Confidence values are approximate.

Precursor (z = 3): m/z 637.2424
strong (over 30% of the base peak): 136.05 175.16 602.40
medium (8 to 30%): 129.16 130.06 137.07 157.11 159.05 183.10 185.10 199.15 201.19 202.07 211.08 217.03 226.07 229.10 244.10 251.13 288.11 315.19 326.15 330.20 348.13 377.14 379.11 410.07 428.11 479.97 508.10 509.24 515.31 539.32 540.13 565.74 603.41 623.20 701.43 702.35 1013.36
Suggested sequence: no confident match
Precursor neutral mass: 1908.705 Da

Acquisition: organism=Mus musculus. Acquisition was done on Orbitrap Fusion Lumos. Fragment tolerance: 0.5 m/z.